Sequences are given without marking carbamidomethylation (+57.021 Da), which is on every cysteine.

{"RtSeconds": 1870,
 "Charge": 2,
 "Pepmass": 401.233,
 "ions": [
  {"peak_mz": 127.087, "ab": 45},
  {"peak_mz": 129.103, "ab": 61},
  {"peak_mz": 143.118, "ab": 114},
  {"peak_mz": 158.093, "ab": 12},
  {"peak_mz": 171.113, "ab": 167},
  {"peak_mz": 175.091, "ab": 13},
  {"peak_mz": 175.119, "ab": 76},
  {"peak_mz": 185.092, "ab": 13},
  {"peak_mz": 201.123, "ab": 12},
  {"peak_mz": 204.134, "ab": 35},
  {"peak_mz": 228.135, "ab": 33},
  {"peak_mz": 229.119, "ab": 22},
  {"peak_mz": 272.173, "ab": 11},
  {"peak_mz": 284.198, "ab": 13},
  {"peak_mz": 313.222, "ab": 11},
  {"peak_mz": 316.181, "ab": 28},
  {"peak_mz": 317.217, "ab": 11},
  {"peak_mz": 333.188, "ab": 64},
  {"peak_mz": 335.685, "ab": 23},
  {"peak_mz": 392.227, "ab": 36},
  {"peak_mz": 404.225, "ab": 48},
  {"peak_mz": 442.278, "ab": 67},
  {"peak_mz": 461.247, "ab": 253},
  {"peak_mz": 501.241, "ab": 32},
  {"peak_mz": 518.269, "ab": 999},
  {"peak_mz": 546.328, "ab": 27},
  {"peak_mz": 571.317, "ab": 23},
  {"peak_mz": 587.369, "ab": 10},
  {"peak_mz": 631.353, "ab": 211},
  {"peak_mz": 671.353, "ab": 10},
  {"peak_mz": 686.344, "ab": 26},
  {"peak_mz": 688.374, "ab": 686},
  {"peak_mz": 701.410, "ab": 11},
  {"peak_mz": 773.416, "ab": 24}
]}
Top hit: LGLGGAGTR
Conf.: very strong
Close rivals: none in contention
Organism: Homo sapiens
Neutral mass: 800.451 Da
Order not fixed by the main ion series: G7-T8
Peaks accounted for: {"175.119": "y1", "333.188": "y3", "404.225": "y4", "461.247": "y5", "518.269": "y6", "631.353": "y7", "316.181": "y7++", "688.374": "y8", "171.113": "b2", "284.198": "b3", "158.093": "y1-NH3", "501.241": "y6-NH3", "671.353": "y8-NH3", "335.685": "y8-H2O++", "143.118": "a2", "392.227": "precursor-H2O++", "228.135": "int GLG"}

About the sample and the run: Source organism: Homo sapiens. Fragmentation = HCD.